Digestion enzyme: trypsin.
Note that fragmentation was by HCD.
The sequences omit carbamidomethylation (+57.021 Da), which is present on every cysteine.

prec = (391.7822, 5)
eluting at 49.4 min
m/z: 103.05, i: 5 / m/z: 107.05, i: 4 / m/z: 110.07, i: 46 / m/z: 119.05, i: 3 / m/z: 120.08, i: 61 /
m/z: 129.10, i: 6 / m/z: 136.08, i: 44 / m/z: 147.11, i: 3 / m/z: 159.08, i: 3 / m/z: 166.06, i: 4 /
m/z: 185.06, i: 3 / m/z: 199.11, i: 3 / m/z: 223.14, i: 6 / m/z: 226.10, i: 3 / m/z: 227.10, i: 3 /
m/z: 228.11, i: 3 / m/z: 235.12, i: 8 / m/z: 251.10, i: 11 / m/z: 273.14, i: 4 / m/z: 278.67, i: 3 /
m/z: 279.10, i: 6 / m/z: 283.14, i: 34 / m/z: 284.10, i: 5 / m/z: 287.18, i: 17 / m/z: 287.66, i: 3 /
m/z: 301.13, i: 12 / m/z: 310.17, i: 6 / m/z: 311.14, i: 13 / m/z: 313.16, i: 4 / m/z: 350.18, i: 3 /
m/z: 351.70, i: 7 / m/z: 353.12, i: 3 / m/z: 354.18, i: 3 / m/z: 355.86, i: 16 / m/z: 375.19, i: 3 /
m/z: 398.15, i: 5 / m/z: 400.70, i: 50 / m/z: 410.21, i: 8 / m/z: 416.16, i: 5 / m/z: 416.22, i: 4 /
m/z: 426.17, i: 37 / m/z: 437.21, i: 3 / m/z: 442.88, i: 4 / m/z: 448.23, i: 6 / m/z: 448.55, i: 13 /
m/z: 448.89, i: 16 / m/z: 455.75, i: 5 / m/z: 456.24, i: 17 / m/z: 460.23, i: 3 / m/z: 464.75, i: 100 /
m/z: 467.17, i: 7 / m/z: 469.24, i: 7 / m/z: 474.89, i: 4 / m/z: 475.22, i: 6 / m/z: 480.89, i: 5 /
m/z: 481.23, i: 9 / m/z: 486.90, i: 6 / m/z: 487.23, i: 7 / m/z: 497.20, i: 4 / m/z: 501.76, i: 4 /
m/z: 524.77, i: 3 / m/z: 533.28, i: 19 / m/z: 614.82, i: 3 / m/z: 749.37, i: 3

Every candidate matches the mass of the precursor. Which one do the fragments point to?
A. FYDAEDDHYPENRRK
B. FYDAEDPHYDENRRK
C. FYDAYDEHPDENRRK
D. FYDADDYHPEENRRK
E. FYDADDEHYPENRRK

D fits best.

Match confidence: 99%
Ions assigned:
  464.75 y7(2+)
  120.08 imm(F)
  110.07 imm(H)
  136.08 imm(Y)
  426.17 b3
  283.14 a2
  533.28 y8(2+)
  456.24 y7-17(2+)
  287.18 y4(2+)
  355.86 y8(3+)
  448.89 y10(3+) iso1
  311.14 b2
  448.55 y10(3+)
  301.13 int. YH
  251.10 int. YD-28
  235.12 int. HP
  410.21 y9(3+)
  351.70 y5(2+)
  487.23 y11(3+) iso1
  310.17 y7(3+)
  279.10 int. YD
  129.10 y1-18
  486.90 y11(3+)
  416.16 int. DYH
  455.75 y7-18(2+)
  273.14 int. YH-28
  416.22 y6(2+)
  497.20 b4
  614.82 y9(2+)
  524.77 y8-17(2+)
  147.11 y1
  278.67 y4-17(2+)
  227.10 int. PE
  199.11 int. PE-28